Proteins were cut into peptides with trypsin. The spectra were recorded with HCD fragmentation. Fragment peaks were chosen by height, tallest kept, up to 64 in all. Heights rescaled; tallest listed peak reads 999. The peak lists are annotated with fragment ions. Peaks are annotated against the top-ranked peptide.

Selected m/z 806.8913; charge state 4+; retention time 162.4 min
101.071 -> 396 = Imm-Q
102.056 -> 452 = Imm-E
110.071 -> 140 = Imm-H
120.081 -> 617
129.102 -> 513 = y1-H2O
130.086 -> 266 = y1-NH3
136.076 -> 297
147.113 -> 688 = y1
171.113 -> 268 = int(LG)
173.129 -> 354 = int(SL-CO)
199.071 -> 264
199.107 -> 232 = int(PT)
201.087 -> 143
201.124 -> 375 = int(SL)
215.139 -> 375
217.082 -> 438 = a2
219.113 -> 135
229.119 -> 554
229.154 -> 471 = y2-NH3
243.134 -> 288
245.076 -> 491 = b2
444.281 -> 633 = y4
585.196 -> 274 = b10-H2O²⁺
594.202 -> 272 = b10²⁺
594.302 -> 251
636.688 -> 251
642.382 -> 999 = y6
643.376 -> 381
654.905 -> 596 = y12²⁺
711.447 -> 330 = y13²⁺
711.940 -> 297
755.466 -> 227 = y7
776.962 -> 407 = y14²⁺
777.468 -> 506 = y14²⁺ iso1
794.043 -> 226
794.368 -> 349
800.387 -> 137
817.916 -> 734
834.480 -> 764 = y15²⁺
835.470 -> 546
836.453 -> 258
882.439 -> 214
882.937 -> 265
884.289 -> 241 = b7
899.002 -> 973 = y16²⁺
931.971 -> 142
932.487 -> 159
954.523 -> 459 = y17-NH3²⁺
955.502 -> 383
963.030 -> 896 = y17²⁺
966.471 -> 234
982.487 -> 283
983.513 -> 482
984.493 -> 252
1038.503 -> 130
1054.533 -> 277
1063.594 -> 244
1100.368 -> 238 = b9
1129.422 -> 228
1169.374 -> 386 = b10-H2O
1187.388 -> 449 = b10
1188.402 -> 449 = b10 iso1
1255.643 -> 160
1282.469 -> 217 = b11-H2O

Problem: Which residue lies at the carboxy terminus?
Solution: K (lysine).

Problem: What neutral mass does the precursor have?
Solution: 3223.536 Da, the result of (m/z minus 1.00728) times 4.

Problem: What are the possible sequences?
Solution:
  DEEN(deam)HEESESLQEDMLGNRLLLPTPTVK (high, 99%)

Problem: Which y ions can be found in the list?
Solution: y1, y4, y6, y7, y12, y13, y14, y15, y16 and y17.

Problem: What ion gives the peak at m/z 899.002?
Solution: m/z 899.002 is assigned as y16²⁺, that is, the last 16 residues (EDMLGNRLLLPTPTVK), charge 2+.